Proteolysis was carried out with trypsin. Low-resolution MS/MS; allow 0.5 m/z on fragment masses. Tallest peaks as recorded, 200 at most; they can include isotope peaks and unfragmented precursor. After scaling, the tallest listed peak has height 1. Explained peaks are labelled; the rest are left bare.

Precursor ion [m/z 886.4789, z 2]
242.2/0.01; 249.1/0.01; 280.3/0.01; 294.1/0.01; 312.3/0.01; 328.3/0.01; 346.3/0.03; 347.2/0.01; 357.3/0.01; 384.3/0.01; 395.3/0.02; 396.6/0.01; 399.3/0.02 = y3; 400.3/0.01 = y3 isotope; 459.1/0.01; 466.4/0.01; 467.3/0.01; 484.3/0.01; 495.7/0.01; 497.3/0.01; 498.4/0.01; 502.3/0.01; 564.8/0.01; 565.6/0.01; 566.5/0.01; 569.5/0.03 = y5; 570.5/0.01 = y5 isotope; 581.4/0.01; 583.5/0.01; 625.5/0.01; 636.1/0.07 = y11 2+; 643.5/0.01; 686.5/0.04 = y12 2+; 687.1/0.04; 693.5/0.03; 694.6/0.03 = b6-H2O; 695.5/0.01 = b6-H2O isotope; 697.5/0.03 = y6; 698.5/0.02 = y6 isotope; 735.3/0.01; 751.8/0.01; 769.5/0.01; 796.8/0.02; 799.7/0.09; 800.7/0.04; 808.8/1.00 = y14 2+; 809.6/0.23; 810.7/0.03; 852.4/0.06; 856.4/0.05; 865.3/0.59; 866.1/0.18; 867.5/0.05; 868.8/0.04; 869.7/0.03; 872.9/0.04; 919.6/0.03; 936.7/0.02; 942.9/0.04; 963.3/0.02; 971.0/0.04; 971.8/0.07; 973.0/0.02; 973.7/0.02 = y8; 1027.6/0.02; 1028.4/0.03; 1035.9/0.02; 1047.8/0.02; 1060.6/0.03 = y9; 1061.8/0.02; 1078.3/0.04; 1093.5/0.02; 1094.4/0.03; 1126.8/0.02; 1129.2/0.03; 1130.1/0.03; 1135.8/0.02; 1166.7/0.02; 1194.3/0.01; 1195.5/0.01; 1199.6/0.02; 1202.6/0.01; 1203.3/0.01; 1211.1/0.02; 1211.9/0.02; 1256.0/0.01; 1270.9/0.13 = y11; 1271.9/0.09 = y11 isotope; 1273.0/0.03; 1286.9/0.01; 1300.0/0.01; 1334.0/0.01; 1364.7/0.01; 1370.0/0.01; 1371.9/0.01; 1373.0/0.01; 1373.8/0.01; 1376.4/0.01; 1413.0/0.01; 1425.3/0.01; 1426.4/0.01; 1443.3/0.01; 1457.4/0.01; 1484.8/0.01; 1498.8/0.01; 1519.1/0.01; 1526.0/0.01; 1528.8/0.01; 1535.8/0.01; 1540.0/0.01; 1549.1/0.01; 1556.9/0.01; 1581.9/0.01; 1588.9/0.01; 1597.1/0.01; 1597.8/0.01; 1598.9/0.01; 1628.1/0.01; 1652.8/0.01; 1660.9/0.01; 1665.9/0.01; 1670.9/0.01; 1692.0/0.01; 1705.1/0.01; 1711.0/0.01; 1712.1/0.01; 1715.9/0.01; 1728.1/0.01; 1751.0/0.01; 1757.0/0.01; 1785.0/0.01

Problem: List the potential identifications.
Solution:
1. (+43.01)-LPFTPLSYIQGLSHR | probable, 85%
2. anything else | outside chance, 15%

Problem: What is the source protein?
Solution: Calcium load-activated calcium channel (TMCO1, Q9UM00, Homo sapiens), residues 168 to 182 (shared; other genes: 1).